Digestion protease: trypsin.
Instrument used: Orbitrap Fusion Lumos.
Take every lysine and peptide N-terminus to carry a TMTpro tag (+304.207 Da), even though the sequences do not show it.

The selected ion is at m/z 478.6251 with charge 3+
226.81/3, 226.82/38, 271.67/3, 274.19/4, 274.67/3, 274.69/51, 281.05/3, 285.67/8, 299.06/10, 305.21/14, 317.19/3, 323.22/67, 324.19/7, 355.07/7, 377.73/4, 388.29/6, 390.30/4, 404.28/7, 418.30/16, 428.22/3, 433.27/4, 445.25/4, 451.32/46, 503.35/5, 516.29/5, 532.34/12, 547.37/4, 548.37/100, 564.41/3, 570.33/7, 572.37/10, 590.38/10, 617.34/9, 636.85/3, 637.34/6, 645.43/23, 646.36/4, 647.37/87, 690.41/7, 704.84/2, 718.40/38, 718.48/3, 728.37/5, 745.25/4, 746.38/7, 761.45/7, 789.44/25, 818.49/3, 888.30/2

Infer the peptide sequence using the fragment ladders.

Since the precursor at m/z 478.6251 has charge 3+, its neutral mass is 1432.853 Da.

The y ladder begins at 19.018 (water plus a proton) and is read from the C-terminus:
y1 451.32: +432.30 = K(+304.21)
y2 548.37: +97.05 = P
y3 645.43: +97.06 = P
Remainder from the last y ion to MH+: 788.43 = a gap, not read here

b ladder (N-terminus first), start = proton (1.007):
b1 418.30: +417.29 = L/I with the terminal +304.21
b2 532.34: +114.04 = N
b3 647.37: +115.03 = D
b4 718.40: +71.03 = A
b5 789.44: +71.04 = A
Delta (MH+ - H2O - last b): 626.41 = a gap, not read here

Calculated mass 1432.854 Da; matched peptide INDAAPPK. The steps do not tell L from I, so the letters chosen there are not shown by the ladders.

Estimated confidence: 0.99
Annotation: [(274.69, "y2²⁺"), (305.21, "cleaved tag"), (323.22, "y3²⁺"), (390.30, "a1"), (418.30, "b1"), (451.32, "y1"), (532.34, "b2"), (548.37, "y2"), (645.43, "y3"), (647.37, "b3"), (690.41, "a4"), (718.40, "b4"), (761.45, "a5"), (789.44, "b5")]